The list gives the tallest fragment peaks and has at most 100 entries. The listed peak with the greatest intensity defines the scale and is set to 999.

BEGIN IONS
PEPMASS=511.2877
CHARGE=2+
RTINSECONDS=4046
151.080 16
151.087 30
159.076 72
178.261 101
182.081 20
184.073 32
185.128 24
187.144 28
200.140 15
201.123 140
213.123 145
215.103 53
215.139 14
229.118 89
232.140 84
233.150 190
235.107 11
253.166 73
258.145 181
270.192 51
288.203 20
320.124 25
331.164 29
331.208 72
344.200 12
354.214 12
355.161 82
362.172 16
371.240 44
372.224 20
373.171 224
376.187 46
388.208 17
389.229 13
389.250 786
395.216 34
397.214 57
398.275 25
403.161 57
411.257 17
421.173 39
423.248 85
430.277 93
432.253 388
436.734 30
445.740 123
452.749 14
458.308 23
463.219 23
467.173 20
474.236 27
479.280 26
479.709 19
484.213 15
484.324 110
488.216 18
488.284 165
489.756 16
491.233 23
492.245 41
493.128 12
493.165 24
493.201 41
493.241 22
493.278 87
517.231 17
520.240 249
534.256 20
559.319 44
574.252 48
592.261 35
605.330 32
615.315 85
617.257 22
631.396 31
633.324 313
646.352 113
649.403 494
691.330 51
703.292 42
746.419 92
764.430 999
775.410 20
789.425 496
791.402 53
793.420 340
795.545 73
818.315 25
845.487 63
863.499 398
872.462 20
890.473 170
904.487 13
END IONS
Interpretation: SAVDFIRTL
ID confidence: almost certain, 99%
Formula: C46H76N12O14
Calculated monoisotopic mass: 1020.5604 Da
Precursor error: +0.4 ppm
Intensity explained: 68%
Cleavages seen: 7 of 8
Neutral mass: 1020.561 Da
Ion assignments: 764.430 y(6); 389.250 y(3); 789.425 b(7); 649.403 y(5); 863.499 y(7); 432.253 y(7)++; 633.324 b(6); 520.240 b(5); 373.171 b(4); 233.150 y(2); 258.145 b(3); 890.473 b(8); 445.740 b(8)++; 484.324 y(4)-H2O; 746.419 y(6)-H2O; 615.315 b(6)-H2O; 423.248 y(7)-H2O++; 355.161 b(4)-H2O; 159.076 b(2); 845.487 y(7)-H2O; 215.103 int(VD); 270.192 int(IR); 371.240 y(3)-H2O; 492.245 a(5); 395.216 b(7)++; 605.330 a(6); 631.396 y(5)-H2O; 436.734 b(8)-H2O++; 872.462 b(8)-H2O; 372.224 y(3)-NH3; 362.172 int(VDF); 215.139 y(2)-H2O
Looks chimeric with: DIFSEVVGR [z=2] - 229.118 b(2); 232.140 y(2); 331.208 y(3); 376.187 b(3); 430.277 y(4); 463.219 b(4); 559.319 y(5); 592.261 b(5); 646.352 y(6); 691.330 b(6); 793.420 y(7)

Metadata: Organism of origin: Homo sapiens. The sample: material: brain tumor tissue; clinical group: medulloblastoma; extract: HLA class I immunoprecipitation (W6/32). Protease: none. Instrument: Orbitrap Fusion Lumos; fragmentation: CID.